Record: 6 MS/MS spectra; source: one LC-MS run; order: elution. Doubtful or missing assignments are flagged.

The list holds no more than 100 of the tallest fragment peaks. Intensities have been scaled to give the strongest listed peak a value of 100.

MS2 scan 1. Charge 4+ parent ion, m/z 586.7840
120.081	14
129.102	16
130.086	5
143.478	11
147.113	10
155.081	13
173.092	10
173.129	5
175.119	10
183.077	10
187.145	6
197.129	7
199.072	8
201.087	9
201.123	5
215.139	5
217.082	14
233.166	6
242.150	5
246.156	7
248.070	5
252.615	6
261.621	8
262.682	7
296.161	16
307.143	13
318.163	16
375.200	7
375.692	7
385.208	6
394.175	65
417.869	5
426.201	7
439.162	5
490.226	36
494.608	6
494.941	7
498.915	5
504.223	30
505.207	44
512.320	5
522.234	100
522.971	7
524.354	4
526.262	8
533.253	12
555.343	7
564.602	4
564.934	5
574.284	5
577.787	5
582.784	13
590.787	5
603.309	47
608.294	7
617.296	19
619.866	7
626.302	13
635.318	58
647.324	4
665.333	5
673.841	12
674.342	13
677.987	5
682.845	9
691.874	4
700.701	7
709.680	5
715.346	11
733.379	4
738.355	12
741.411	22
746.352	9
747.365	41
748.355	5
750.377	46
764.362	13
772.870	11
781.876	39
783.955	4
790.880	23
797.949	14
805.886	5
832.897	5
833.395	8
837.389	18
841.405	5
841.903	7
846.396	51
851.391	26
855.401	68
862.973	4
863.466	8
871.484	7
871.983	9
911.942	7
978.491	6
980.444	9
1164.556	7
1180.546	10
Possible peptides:
#1 [Acetyl]-GTIANDKGEHVSIESEIQSC[Carbamidomethyl]K (confidence 0.80)
#2 something unlisted (confidence 0.20)
Interpreted peaks: y(1) (147.113), y(2) (307.143), y(3) (394.175), y(4) (522.234), y(4)^2 (261.621), y(5) (635.318), y(5)^2 (318.163), y(6) (764.362), y(7) (851.391), y(7)^2 (426.201), y(8) (980.444), y(10) (1180.546), y(10)^2 (590.787), y(19)^3 (715.346), b(2) (201.087), b(4) (385.208), b(10)^2 (533.253), b(11) (1164.556), b(11)^2 (582.784), b(12)^2 (626.302), b(12)^3 (417.869), b(13)^2 (682.845), b(14)^2 (747.365), b(15)^2 (790.880), b(16)^2 (855.401), b(17)^2 (911.942), b(17)^3 (608.294), y(1)-H2O (129.102), y(1)-NH3 (130.086), y(4)-H2O (504.223), y(4)-NH3 (505.207), y(4)-H2O^2 (252.615), y(6)-H2O (746.352), b(2)-H2O (183.077), b(3)-H2O (296.161), b(13)-H2O^2 (673.841), b(14)-H2O^2 (738.355), b(15)-H2O^2 (781.876), b(16)-H2O^2 (846.396), a(2) (173.092), SI-CO internal (173.129), TI-CO internal (187.145), TI-H2O internal (197.129), ES-H2O internal (199.072), SI internal (201.123), TI internal (215.139), ES internal (217.082), IQ internal (242.150), SC[Carbamidomethyl] internal (248.070), b(13)-H2O^2 isotope (674.342)

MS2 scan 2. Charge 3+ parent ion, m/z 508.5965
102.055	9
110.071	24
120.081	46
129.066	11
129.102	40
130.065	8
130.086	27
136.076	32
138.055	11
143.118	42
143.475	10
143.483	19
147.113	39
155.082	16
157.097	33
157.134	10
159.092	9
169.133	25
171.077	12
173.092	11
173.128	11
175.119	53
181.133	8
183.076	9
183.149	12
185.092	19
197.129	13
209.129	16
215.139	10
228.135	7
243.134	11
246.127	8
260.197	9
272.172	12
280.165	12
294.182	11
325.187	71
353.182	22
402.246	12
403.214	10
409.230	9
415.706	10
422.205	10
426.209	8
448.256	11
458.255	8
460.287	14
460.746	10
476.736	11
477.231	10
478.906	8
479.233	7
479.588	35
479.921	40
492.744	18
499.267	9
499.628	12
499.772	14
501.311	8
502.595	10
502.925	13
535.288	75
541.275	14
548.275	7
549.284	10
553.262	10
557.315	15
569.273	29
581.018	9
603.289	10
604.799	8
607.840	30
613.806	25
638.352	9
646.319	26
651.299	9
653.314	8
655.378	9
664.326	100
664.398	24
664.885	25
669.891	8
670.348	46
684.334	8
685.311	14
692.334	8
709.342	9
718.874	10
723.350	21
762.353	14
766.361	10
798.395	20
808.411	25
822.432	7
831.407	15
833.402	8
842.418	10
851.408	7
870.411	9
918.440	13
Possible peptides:
#1 SPLEIHT[Dehydrated]IEDM[Oxidation]IK (confidence 0.80)
#2 something unlisted (confidence 0.20)
Interpreted peaks: y(1) (147.113), y(2) (260.197), y(5) (651.299), y(8)^2 (492.744), y(9)^2 (549.284), y(10)^2 (613.806), y(11)^2 (670.348), y(12)^2 (718.874), y(12)^3 (479.588), b(2) (185.092), y(1)-H2O (129.102), y(1)-NH3 (130.086), y(8)-CH4SO^2 (460.746), y(10)-H2O^2 (604.799), y(11)-CH4SO^2 (638.352), b(3)-H2O (280.165), a(2) (157.097), precursor-H2O^3 (502.595), precursor-NH3^3 (502.925), immonium E (102.055), immonium H (110.071), y(12)^3 isotope (479.921)

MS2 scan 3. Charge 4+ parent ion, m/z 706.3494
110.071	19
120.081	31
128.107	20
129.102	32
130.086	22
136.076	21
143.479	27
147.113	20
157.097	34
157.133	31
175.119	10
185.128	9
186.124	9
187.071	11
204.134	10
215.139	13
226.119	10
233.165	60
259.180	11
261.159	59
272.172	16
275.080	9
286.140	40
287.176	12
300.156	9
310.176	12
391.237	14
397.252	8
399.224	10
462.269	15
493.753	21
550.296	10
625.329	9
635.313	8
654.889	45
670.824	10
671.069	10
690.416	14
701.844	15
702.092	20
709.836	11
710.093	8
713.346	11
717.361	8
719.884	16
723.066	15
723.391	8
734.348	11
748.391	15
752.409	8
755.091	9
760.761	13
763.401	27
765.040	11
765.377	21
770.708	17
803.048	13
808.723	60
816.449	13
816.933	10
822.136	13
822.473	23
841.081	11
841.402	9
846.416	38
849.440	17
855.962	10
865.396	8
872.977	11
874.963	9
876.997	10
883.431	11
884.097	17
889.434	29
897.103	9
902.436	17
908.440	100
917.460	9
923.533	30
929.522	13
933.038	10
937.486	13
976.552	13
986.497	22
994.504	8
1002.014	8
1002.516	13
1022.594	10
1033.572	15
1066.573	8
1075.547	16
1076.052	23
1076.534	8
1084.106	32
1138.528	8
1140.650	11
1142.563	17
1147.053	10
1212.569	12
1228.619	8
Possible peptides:
#1 VGELNC[Carbamidomethyl]FEYK[Carbamidomethyl]SPLEIHTIEDMIK (confidence 0.90)
Interpreted peaks: y(1) (147.113), y(3) (391.237), y(5) (635.313), y(6) (748.391), y(7) (849.440), y(8) (986.497), y(8)^2 (493.753), y(9)^2 (550.296), y(10) (1228.619), y(12)^2 (719.884), y(13)^2 (763.401), y(14)^2 (855.962), y(15)^2 (937.486), y(15)^3 (625.329), y(16)^2 (1002.014), y(17)^2 (1075.547), y(17)^3 (717.361), y(18)^3 (770.708), y(19)^3 (808.723), y(20)^3 (846.416), y(21)^3 (889.434), y(22)^3 (908.440), b(2) (157.097), b(3) (286.140), b(4) (399.224), y(1)-NH3 (130.086), y(18)-NH3^2 (1147.053), a(2) (129.102), precursor-H2O^4 (701.844), precursor-NH3^4 (702.092), GE internal (187.071), TI internal (215.139), NC[Carbamidomethyl] internal (275.080), GEL internal (300.156), immonium H (110.071), immonium F (120.081), immonium Y (136.076), y(16)^2 isotope (1002.516), y(17)^2 isotope (1076.052)

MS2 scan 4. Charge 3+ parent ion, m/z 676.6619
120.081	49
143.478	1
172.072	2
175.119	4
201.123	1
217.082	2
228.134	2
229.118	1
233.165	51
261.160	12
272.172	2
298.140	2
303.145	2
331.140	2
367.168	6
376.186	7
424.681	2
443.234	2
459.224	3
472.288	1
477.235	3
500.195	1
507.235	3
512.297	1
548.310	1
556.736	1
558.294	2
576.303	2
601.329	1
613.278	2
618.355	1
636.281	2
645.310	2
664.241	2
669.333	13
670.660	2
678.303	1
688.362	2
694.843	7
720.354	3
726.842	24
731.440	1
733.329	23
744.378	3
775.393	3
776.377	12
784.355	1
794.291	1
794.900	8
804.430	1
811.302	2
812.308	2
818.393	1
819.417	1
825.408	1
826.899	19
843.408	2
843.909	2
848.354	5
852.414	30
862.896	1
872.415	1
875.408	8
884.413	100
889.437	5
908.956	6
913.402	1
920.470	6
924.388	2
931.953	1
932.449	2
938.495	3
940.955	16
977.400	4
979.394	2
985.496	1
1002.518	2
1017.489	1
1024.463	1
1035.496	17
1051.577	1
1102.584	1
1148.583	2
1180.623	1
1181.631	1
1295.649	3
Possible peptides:
#1 FLDTVVQLLEDPENM[Oxidation]AR + a sodium ion in place of a proton (+21.982 Da) (site open) (confidence 0.90)
Interpreted peaks: y(1) (175.119), y(4) (507.235), y(5) (636.281), y(6) (733.329), y(6)^2 (367.168), y(7) (848.354), y(7)^2 (424.681), y(8)^2 (500.195), y(9)^2 (556.736), y(10)^2 (613.278), y(12)^2 (726.842), y(13)^2 (776.377), y(14)^2 (826.899), y(15)^2 (884.413), y(16)^2 (940.955), b(2) (261.160), b(3) (376.186), b(4) (477.235), b(5) (576.303), b(10) (1180.623), b(11) (1295.649), y(4)-CH4SO (443.234), y(6)-CH4SO (669.333), y(7)-CH4SO (784.355), y(12)-CH4SO^2 (694.843), y(13)-CH4SO^2 (744.378), y(14)-CH4SO^2 (794.900), y(14)-NH3^2 (818.393), y(15)-CH4SO^2 (852.414), y(15)-H2O^2 (875.408), y(16)-CH4SO^2 (908.956), y(16)-H2O^2 (931.953), y(16)-NH3^2 (932.449), b(4)-H2O (459.224), b(5)-H2O (558.294), a(2) (233.165), a(5) (548.310), precursor-H2O^3 (670.660), TV internal (201.123), DT internal (217.082), VQ internal (228.134), LD internal (229.118), immonium F (120.081), b(10) isotope (1181.631)

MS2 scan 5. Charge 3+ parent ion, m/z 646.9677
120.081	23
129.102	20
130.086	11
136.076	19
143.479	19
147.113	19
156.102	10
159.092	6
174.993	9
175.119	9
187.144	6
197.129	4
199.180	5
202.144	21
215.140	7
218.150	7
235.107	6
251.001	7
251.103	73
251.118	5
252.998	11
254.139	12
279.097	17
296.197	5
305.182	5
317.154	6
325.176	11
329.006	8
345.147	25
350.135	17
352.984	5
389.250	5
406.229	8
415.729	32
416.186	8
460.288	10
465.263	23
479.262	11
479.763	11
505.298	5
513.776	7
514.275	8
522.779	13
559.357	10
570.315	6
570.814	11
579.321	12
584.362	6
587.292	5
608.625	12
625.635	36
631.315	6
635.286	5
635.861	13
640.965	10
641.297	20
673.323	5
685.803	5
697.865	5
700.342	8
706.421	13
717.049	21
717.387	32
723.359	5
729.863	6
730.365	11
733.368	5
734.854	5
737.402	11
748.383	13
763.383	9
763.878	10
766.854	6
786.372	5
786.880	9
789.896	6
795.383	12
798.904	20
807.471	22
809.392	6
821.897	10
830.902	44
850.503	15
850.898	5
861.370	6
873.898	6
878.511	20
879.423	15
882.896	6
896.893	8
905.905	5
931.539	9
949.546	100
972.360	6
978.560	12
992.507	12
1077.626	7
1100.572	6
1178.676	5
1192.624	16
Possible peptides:
#1 DYAMIVSLLM[Oxidation]NEVTSAK plus a calcium ion in place of two protons (+37.947 Da), site not determined (confidence 0.80)
#2 DYAM[Oxidation]IVSLLMNEVTSAK and a calcium ion in place of two protons (+37.947 Da), position not fixed by the fragments (confidence 0.10)
These differ only in where the modification sits.
Interpreted peaks for the leading candidate: y(1) (147.113), y(2) (218.150), y(3) (305.182), y(4) (406.229), y(5) (505.298), y(12)^2 (673.323), y(13)^2 (729.863), y(14)^2 (795.383), y(15)^2 (830.902), y(16)^3 (608.625), b(2) (279.097), b(3) (350.135), y(1)-H2O (129.102), y(1)-NH3 (130.086), y(13)-CH4SO^2 (697.865), y(14)-CH4SO^2 (763.383), y(14)-H2O^2 (786.372), y(15)-CH4SO^2 (798.904), y(15)-H2O^2 (821.897), a(2) (251.103), precursor-CH4SO^3 (625.635), precursor-H2O^3 (640.965), precursor-NH3^3 (641.297), immonium Y (136.076), y(14)-CH4SO^2 isotope (763.878), y(14)-H2O^2 isotope (786.880)

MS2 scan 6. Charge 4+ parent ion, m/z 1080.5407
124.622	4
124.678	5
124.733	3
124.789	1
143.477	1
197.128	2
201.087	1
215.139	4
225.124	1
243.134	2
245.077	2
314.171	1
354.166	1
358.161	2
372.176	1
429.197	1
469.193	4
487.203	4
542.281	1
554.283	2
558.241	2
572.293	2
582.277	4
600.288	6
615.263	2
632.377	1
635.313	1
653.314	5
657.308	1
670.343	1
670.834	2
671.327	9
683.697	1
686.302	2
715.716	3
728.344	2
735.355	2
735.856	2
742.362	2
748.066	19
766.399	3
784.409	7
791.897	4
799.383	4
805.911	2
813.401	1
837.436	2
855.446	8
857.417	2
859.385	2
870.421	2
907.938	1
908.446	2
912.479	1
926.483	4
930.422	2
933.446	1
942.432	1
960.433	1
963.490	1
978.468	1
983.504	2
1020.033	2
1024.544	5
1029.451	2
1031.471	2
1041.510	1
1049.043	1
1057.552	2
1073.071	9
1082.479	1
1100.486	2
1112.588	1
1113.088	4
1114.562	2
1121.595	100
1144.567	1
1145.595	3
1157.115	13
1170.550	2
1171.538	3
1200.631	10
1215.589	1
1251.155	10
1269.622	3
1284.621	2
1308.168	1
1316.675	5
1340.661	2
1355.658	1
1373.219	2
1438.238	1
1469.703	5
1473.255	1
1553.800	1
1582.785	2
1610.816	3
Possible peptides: unidentified

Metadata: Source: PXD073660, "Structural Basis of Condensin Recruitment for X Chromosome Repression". The sample comes from Caenorhabditis elegans. The study asks how the C. elegans dosage compensation condensin IDC is recruited to the X chromosomes and identifies SDC-3 as an adaptor binding the DPY-27 elbow. Purified recombinant condensin IDC subcomplexes and SDC-3 fragments were cross-linked with BS3 and analysed by cross-linking mass spectrometry to support cryo-EM structural modelling. Recombinant proteins cross-linked with 0.5 mM BS3, cross-linked bands excised from SDS-PAGE, in-gel trypsin digest; Vanquish Neo with 50 cm µPAC Neo column, 60 min gradient; Orbitrap Ascend DDA, stepped HCD. Sample conditions: treatment: BS3 cross-linking; dose: 0.5 mM BS3; extract: in-gel trypsin digest of cross-linked bands. Digestion: trypsin. The peptides were measured on Orbitrap Ascend.